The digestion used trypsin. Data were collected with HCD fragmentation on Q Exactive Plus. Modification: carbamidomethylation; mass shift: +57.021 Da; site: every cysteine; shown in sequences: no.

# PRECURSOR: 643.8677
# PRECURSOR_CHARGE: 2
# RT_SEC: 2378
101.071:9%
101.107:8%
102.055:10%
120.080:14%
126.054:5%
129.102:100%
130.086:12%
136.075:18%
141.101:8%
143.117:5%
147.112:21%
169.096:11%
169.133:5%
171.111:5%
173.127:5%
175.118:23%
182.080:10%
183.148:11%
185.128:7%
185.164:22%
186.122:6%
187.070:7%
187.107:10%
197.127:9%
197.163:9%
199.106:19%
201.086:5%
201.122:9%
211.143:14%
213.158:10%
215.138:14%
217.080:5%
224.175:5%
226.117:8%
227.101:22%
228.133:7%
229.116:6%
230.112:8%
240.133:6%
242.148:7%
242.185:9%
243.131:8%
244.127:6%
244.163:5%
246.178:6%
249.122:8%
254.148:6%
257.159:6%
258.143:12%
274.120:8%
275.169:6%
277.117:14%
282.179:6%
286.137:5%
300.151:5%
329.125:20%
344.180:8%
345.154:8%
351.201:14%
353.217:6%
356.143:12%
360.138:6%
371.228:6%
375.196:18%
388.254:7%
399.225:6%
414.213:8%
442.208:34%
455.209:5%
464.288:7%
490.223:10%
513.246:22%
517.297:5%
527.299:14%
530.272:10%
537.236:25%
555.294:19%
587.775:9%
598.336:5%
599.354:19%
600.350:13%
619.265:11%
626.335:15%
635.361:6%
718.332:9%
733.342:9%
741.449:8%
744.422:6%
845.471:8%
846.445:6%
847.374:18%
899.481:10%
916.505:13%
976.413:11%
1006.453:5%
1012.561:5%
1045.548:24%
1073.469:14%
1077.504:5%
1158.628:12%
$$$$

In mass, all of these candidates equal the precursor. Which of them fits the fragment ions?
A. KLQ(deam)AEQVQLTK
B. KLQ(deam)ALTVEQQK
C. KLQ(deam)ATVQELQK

Option C. The b and y ions that match come to 7 for A, 9 for B and 13 for C.

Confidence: 0.99
Fragment ions: y1 147.112 | y2 275.169 | y3 388.254 | y4 517.297 | y6 744.422 | y7 845.471 | y8 916.505 | y9 1045.548 | y10 1158.628 | b2 242.185 | b3 371.228 | b8 899.481 | b9 1012.561 | y1-H2O 129.102 | y1-NH3 130.086 | y2-H2O 257.159 | y2-NH3 258.143 | b2-H2O 224.175 | b3-H2O 353.217 | a1 101.107 | parent-NH3²⁺ 635.361 | immonium Q 101.071 | immonium E 102.055